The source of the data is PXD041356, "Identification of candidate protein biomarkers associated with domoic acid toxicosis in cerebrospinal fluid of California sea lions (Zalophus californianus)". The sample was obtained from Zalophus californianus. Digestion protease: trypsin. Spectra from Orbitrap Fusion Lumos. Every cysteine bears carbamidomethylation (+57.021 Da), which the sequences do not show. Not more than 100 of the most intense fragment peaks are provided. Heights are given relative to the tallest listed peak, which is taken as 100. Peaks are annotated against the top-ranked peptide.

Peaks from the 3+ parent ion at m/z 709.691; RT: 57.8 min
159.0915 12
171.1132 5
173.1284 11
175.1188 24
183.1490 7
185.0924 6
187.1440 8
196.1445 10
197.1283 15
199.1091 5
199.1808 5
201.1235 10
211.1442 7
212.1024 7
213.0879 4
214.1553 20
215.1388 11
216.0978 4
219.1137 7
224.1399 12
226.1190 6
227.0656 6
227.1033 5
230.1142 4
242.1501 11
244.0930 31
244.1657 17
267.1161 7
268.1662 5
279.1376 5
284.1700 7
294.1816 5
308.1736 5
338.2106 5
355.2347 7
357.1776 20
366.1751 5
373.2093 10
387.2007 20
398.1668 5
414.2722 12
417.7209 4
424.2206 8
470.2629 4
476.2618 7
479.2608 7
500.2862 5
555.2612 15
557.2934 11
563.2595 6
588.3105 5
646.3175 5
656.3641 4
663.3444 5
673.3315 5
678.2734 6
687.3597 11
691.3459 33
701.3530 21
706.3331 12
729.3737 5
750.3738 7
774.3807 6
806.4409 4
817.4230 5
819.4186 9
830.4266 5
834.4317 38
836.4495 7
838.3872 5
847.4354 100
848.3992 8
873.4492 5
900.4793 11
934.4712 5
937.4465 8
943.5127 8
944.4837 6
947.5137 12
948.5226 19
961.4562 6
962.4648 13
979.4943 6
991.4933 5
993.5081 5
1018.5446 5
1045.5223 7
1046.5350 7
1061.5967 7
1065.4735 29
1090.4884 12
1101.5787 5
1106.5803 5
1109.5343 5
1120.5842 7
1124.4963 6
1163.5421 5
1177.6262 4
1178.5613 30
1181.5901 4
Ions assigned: y(2) +FK (294.1816), y(4) +GQ (479.2608), y(6) +PD (691.3459), y(7) +M[Oxidation] (838.3872), y(8) +V (937.4465), y(10) +TA (1109.5343), y(10) 2+ (555.2612), b(2) +IG (171.1132), b(3) +H (308.1736), b(5) +PA (476.2618), b(7) +PN (687.3597), b(8) +F (834.4317), b(8) 2+ (417.7209), b(9) +I (947.5137), b(10) +A (1018.5446), y(6)-H2O (673.3315), y(7)-CH4SO (774.3807), y(8)-CH4SO (873.4492), y(9)-CH4SO (944.4837), y(11)-NH3 (1163.5421), b(11)-H2O (1101.5787)
Call: IGHPAPNFIATAVM[Oxidation]PDGQFK - 90%
Modifications: oxidation on M14; Chemical formula: C97H147N25O27S; Bond coverage: 12 of 19; Observed mass: 2126.051 Da; Residues the ladder does not order: I1-G2, P4-A5, P6-N7, T11-A12, P15-D16, G17-Q18, F19-K20